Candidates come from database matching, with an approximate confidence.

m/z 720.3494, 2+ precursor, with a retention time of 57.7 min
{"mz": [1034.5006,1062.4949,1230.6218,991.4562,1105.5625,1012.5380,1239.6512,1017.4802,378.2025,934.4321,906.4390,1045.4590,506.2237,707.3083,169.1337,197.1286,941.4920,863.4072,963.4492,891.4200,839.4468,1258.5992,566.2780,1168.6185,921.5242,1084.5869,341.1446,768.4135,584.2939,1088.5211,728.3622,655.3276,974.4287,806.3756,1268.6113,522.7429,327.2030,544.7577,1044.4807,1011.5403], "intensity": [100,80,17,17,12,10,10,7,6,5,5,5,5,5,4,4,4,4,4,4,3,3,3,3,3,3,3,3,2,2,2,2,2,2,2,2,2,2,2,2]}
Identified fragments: y3 +PVY 378.2025, y11 1105.5625, y12 +Y 1268.6113, b6 707.3083, b7 +V 806.3756, b8 +G 863.4072, b9 +A 934.4321, b10 +G 991.4562, b11 +A 1062.4949, b13 +PV 1258.5992, y11-NH3 1088.5211, b10-NH3 974.4287, b11-H2O 1044.4807, b11-NH3 1045.4590, b11-H2O²⁺ 522.7429, a9 906.4390, a11 1034.5006, a13 1230.6218, int(PV-CO) 169.1337, int(PV) 197.1286
Rank 1: GNYSERVGAGAPVY
Probability correct: 99%
PTMs: none
Formula: C63H94N18O21
Mass error: +0.1 ppm
Matched intensity: 79%
Bonds covered: 9 of 13
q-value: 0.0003
Cleavage: one end was not made by the enzyme

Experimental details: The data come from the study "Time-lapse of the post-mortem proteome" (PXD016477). The specimen is from Mus musculus. Sample details: strain: CBB6F1; material: mandible (dentary); genotype: wild type; treatment: post-mortem at 21 °C; time: 24 h post-mortem. Digest: trypsin. Instrument: Q Exactive.